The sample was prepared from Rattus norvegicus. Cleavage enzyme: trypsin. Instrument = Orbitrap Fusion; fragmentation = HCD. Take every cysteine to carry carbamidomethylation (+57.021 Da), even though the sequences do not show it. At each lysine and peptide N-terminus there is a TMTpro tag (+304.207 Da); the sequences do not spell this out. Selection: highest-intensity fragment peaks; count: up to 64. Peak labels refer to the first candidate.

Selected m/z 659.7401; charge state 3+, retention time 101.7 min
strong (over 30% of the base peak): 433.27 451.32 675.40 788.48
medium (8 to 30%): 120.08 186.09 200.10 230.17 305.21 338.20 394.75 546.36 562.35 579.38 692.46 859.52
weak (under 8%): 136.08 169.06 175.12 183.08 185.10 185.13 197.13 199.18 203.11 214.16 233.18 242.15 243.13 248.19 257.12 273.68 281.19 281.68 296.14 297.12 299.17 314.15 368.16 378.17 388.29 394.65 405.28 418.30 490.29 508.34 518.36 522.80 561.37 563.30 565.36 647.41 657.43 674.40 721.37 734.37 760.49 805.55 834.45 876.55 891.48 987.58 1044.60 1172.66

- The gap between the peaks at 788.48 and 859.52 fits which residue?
  For a gap of 71.04, the match is alanine (A), with residue mass 71.04.

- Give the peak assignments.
  - int IA, 185.13
- int QG, 186.09
- int AQ, 200.10
- int QI-28, 214.16
- int QI, 242.15
- int LE, 243.13
- int AQG, 257.12
- y(2)-17(2+), 281.68
- int GQI, 299.17
- whole tag, 305.21
- int QGQ, 314.15
- a(1), 405.28
- b(1), 433.27
- y(1), 451.32
- a(2), 518.36
- b(2), 546.36
- y(2)-18, 561.37
- y(2)-17, 562.35
- y(2), 579.38
- a(3), 647.41
- b(3), 675.40
- y(3), 692.46
- a(4), 760.49
- b(4), 788.48
- y(4), 805.55
- b(5), 859.52
- b(6), 987.58
- b(7), 1044.60
- b(8), 1172.66

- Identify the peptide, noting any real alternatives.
  QLEIAQGQILQK 0.99